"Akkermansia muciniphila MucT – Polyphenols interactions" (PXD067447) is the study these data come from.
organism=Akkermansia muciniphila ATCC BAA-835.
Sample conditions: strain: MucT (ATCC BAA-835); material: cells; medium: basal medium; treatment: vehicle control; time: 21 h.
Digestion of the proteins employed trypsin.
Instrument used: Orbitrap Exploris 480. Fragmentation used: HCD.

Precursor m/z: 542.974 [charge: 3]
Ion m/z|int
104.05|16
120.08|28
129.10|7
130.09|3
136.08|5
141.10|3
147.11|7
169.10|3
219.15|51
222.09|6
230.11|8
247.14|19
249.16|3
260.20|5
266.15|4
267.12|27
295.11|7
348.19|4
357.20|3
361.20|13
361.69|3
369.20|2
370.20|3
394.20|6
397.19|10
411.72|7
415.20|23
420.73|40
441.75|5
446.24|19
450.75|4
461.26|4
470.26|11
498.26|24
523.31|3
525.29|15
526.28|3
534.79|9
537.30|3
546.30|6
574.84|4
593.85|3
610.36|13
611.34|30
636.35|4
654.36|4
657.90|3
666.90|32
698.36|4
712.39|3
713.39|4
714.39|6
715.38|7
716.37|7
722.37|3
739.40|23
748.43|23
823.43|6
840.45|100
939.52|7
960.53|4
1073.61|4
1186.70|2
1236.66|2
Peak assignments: 104.05 -> Imm-M | 120.08 -> Imm-F | 129.10 -> y1-H2O | 130.09 -> y1-NH3 | 136.08 -> Imm-Y | 147.11 -> y1 | 260.20 -> y2 | 267.12 -> a2 | 295.11 -> b2 | 574.84 -> y9²⁺ | 610.36 -> y10²⁺ | 657.90 -> y11-H2O²⁺ | 666.90 -> y11²⁺ | 748.43 -> y12²⁺
Peptide candidates:
* MYLASQRKEFILK (very high, 99%)
PTMs: none
Explained intensity: 25%
Backbone bonds with an ion: 6 of 12
Protein: Transcriptional regulator, DeoR family (Amuc_0468, B2UNT6)
Location: 1-13
Species: Akkermansia muciniphila
Measured neutral mass: 1625.900 Da
Residues the ladder does not order: S5-I11
Looks chimeric with: FVTQLHRW (2+, m/z 543.80): 247.14 -> b2 | 348.19 -> b3 | 361.20 -> y2 | 498.26 -> y3 | 611.34 -> y4 | 739.40 -> y5 | 840.45 -> y6 | 939.52 -> y7